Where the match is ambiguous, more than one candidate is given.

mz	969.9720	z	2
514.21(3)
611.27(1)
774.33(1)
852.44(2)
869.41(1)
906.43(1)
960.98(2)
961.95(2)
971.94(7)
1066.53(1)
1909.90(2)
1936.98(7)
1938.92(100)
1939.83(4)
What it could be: {"PEEASPYVVDHGESGPLR": "probable, 90%"}
Calculated monoisotopic mass: 1937.9119 Da
Mass error: +9.0 ppm
Intensity explained: 80%
Backbone bonds with an ion: 5 of 17
Protein match: SEC24 homolog C, COPII coat complex component (Sec24c, G3X972)
Protein's organism: Mus musculus
Observed mass: 1937.929 Da
Specificity: one end was not made by the enzyme
Assignments:
p	1938.92
b5	514.21
y8	852.44
y10	1066.53
b7	774.33
b6	611.27

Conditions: Source organism: Mus musculus. Conditions of this sample: material: bone marrow myeloma cells; treatment: immunoprecipitation with anti-YBX1 antibody; extract: YBX1 immunoprecipitate, in-gel trypsin digest. The enzyme used for digestion was trypsin. Spectra were acquired by CID fragmentation; the instrument was Q Exactive HF.